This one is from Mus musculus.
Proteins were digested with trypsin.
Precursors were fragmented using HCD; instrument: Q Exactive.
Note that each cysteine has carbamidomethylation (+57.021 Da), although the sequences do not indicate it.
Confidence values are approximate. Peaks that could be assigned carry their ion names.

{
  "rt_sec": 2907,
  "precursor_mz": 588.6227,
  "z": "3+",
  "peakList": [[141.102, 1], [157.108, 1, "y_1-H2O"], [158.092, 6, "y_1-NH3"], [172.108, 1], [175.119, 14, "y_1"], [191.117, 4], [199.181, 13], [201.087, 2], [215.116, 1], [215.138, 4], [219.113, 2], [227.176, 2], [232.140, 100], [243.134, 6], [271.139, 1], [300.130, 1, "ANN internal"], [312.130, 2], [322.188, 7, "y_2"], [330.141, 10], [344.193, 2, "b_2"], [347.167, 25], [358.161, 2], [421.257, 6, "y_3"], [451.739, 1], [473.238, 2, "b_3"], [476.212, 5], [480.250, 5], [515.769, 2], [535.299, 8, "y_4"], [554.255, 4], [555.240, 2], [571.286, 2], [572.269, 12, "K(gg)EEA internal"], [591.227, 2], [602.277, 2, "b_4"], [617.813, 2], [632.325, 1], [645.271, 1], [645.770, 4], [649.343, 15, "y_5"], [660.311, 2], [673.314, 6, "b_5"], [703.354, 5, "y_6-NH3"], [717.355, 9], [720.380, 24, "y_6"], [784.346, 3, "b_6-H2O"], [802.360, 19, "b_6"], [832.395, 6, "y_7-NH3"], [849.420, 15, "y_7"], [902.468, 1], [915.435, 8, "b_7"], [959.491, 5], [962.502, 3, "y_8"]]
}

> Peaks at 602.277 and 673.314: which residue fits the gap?
Measured gap 71.037 versus residue mass 71.037: a match to alanine (A).

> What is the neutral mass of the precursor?
Computed: 1762.846 Da. Method: (m/z − 1.00728) × 3.

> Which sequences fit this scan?
TK(gg)EEAELEANNVFR
ID confidence: 0.99

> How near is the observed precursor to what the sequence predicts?
With a calculated m/z of 588.6235, the error comes to -1.3 ppm.